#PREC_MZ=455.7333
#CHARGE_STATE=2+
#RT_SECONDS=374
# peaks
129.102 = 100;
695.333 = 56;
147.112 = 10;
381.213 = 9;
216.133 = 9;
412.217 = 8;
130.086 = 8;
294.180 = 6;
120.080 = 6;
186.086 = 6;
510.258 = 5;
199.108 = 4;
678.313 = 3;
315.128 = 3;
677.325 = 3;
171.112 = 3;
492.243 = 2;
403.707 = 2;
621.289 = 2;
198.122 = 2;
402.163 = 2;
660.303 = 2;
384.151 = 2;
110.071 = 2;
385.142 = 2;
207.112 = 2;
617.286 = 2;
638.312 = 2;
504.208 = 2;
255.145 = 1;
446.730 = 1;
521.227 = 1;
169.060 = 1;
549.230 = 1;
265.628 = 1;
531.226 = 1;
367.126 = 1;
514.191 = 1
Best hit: SKGQESFK
Estimated confidence: confident, 99%
Mods: none
Precursor mass error: -3.9 ppm
Bonds covered: 7 of 7
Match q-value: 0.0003
From protein: Nucleophosmin (NPM1, P06748)
Residues: 222-229
Measured neutral mass: 909.452 Da
Residues whose order the peaks leave open: none
Labelled peaks: 129.102 is y1-H2O, 695.333 is y6, 147.112 is y1, 381.213 is y3, 216.133 is b2, 412.217 is y7++, 130.086 is y1-NH3, 294.180 is y2, 120.080 is immonium F, 186.086 is internal GQ, 510.258 is y4, 199.108 is b2-NH3, 678.313 is y6-NH3, 315.128 is internal GQE, 677.325 is y6-H2O, 492.243 is y4-H2O, 403.707 is y7-NH3++, 621.289 is y5-NH3, 198.122 is b2-H2O, 402.163 is internal GQES, 617.286 is b6, 638.312 is y5, 255.145 is b3-H2O, 446.730 is p-H2O++, 265.628 is b5++

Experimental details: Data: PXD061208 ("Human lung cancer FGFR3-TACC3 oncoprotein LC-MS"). Source species: Homo sapiens. The sample: strain: A549; material: cell lysate immunoprecipitate; genotype: FGFR3 overexpression; extract: anti-FLAG immunoprecipitation. Digestion was done with trypsin. Recorded with HCD fragmentation (instrument: Orbitrap Exploris 480).